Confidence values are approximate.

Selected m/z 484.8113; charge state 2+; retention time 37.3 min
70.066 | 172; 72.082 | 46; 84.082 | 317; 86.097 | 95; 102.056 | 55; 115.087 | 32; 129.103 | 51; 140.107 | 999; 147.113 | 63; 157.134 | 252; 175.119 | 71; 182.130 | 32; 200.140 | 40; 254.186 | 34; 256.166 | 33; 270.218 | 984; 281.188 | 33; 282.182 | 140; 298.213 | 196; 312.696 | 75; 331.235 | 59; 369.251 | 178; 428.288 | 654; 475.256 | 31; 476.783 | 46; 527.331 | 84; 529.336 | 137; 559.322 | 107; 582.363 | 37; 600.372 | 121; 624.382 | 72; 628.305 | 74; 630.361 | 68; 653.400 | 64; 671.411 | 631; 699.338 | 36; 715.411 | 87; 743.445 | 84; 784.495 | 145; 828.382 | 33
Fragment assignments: 147.11 (y1 +K) | 331.24 (y2 +K(prop)) | 428.29 (y3 +P) | 529.34 (y4 +T) | 600.37 (y5 +A) | 671.41 (y6 +A) | 784.50 (y7 +L) | 298.21 (b2 +K(prop)L) | 369.25 (b3 +A) | 129.10 (y1-18) | 256.17 (y4-18(2+)) | 582.36 (y5-18) | 653.40 (y6-18) | 281.19 (b2-17) | 157.13 (a1) | 270.22 (a2) | 254.19 (int(PK(prop)-28)) | 282.18 (int(PK(prop))) | 70.07 (immonium P) | 84.08 (immonium K-17) | 86.10 (immonium L/I)
Peptide: K(prop)LAATPK(prop)K 90%
Mods: propionylation on K1 and propionylation on K7
Chemical formula: C45H81N11O12
Theoretical neutral mass: 967.6066 Da
Precursor error: +1.5 ppm
Matched intensity: 68%
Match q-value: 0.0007
Protein: Histone H1.0 (H1-0, P07305)
Protein positions: 149-156
Protein's organism: Homo sapiens
Neutral mass: 967.608 Da

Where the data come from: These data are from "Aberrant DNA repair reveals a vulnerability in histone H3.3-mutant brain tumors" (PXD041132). Sample from Homo sapiens. The digesting enzyme was trypsin. Measured on Q Exactive HF (HCD).